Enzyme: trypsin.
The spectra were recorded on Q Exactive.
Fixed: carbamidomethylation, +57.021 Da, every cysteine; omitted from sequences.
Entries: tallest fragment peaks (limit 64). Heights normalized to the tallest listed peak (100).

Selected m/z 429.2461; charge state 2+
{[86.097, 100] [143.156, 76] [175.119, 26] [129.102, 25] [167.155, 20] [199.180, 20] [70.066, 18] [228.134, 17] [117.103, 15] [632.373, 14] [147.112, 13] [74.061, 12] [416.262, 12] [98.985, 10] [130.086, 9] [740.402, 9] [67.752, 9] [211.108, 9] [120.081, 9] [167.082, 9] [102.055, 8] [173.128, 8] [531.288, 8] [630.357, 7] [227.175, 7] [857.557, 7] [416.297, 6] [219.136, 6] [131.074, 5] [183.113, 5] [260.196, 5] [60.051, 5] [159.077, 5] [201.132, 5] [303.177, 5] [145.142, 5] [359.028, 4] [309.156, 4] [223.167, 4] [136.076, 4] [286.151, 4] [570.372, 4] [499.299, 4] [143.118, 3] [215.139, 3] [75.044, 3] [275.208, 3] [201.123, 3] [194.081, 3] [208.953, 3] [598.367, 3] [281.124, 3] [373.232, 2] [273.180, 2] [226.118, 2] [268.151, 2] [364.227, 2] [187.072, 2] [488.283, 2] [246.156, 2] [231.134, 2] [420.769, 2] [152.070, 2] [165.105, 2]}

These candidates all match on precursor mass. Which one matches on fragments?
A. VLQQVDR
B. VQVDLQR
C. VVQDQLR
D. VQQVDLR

Choose B, VQVDLQR. In terms of matched b and y ions, the counts are 1 for A, 6 for B, 3 for C and 3 for D.

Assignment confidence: high, 99%
Peak assignments: 86.097: imm(L/I), 175.119: y1, 211.108: b2-NH3, 228.134: b2, 286.151: y2-NH3, 303.177: y2, 416.262: y3, 531.288: y4, 630.357: y5, 740.402: y6-H2O